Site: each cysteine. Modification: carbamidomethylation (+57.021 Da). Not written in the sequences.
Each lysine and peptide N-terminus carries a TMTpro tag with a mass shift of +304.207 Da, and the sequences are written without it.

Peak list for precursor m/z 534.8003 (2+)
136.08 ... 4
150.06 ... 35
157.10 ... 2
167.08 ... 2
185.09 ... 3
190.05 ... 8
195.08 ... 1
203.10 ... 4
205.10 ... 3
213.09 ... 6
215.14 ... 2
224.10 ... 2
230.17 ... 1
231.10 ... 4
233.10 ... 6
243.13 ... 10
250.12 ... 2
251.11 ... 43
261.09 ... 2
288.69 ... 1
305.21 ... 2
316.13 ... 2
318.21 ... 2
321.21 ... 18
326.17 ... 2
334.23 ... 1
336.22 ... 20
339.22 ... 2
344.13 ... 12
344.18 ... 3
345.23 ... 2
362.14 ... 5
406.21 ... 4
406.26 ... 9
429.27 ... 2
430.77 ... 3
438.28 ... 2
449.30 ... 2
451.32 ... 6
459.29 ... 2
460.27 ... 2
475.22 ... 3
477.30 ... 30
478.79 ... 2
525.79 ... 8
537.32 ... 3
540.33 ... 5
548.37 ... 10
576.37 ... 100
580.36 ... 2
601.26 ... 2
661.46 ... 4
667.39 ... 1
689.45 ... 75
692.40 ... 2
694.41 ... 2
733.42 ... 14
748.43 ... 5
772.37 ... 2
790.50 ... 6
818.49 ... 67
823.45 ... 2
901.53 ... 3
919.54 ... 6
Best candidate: TAVLETM
Certainty: very high, 99%
Not ruled out: none in contention
Mods: only the fixed ones; Elemental formula: C40[13C]7H82N8[15N]2O15S; Theoretical neutral mass: 1067.5857 Da; Mass error: +0.3 ppm; Explained intensity: 74%; Backbone bonds with an ion: 6 of 6; Specificity: one end was not made by the enzyme
Assignments: 150.06 is y1 | 251.11 is y2 | 406.26 is b1 | 477.30 is b2 | 576.37 is b3 | 689.45 is b4 | 818.49 is b5 | 919.54 is b6 | 233.10 is y2-H2O | 362.14 is y3-H2O | 475.22 is y4-H2O | 459.29 is b2-H2O | 901.53 is b6-H2O | 449.30 is a2 | 548.37 is a3 | 661.46 is a4 | 790.50 is a5 | 525.79 is prec-H2O^2 | 203.10 is internal ET-CO | 213.09 is internal ET-H2O | 215.14 is internal LE-CO | 231.10 is internal ET | 243.13 is internal LE | 326.17 is internal LET-H2O | 344.18 is internal LET | 305.21 is intact tag

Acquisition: The biological material was derived from Mus musculus. Sample details: extract: streptavidin-enriched biotinylated proteins; fraction: fraction 3. Cleavage enzyme: trypsin. Fragmentation | HCD.